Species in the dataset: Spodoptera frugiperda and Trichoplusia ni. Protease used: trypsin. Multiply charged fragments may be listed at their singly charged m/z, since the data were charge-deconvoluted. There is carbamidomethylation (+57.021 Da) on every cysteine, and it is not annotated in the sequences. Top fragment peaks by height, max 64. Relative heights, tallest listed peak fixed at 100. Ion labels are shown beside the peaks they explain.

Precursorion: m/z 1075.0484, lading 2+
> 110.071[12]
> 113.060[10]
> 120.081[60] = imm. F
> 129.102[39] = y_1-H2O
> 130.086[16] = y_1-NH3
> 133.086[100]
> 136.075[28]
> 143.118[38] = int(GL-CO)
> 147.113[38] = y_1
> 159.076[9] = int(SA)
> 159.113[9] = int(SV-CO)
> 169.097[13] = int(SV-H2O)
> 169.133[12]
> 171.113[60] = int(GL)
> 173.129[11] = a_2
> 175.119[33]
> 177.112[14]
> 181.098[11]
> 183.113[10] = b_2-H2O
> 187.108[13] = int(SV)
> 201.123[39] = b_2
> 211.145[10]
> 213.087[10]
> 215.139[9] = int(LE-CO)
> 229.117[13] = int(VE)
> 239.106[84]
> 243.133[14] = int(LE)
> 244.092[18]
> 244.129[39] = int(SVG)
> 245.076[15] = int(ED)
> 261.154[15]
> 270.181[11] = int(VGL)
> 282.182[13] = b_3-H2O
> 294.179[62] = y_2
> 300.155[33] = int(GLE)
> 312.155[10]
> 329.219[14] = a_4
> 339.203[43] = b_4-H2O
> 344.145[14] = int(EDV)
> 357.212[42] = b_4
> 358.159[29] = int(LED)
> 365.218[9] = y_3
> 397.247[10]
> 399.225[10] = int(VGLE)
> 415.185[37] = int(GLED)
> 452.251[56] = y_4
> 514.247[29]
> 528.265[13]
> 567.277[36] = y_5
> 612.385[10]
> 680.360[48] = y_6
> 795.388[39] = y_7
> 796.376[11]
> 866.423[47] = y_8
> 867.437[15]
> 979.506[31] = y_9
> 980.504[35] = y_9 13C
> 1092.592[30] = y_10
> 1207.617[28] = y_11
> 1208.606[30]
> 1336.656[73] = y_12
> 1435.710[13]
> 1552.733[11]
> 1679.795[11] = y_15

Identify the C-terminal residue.
It is lysine (K).

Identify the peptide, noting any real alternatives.
LSVGLEDVEDLLADLDSAFK [0.99]

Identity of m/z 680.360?
mz=680.360; ion=y_6; description=the last 6 residues (LDSAFK), charge 1+

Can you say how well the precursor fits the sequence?
The m/z should be 1075.0492 in theory, so the error is -0.7 ppm.

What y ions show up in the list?
y1, y2, y3, y4, y5, y6, y7, y8, y9, y10, y11, y12 and y15.